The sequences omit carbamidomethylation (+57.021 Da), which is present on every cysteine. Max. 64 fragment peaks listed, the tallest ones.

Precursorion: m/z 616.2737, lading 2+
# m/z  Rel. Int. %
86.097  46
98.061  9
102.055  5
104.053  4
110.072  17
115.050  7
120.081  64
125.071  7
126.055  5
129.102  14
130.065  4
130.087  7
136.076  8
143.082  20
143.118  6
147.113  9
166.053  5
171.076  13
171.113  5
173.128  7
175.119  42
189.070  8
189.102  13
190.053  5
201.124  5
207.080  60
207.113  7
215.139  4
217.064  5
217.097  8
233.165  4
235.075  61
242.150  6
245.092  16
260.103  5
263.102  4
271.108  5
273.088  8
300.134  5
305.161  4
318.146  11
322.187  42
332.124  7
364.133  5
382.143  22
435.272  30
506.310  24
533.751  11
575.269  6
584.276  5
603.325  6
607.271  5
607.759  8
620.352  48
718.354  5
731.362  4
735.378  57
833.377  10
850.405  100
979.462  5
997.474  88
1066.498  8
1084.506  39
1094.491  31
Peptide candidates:
* M[Oxidation]SFDDNALFR (high, 99%)
Precursor mass error: -0.9 ppm; Backbone bonds with an ion: 9 of 9
Assigned peaks:
* 86.097 = Imm-L/I
* 104.053 = Imm-M
* 120.081 = Imm-F
* 171.076 = b2-CH4SO
* 175.119 = y1
* 207.080 = a2
* 217.064 = b2-H2O
* 235.075 = b2
* 263.102 = internal FD
* 305.161 = y2-NH3
* 318.146 = b3-CH4SO
* 322.187 = y2
* 364.133 = b3-H2O
* 382.143 = b3
* 435.272 = y3
* 506.310 = y4
* 533.751 = y9-H2O++
* 584.276 = precursor-CH4SO++
* 603.325 = y5-NH3
* 607.271 = precursor-H2O++
* 607.759 = precursor-NH3++
* 620.352 = y5
* 718.354 = y6-NH3
* 735.378 = y6
* 833.377 = y7-NH3
* 850.405 = y7
* 979.462 = y8-H2O
* 997.474 = y8
* 1066.498 = y9-H2O
* 1084.506 = y9

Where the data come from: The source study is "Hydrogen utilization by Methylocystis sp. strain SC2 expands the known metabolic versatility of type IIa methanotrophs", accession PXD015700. Sample organism: Methylocystis hydrogenophila. Digestion protease: trypsin. The instrument was Q Exactive.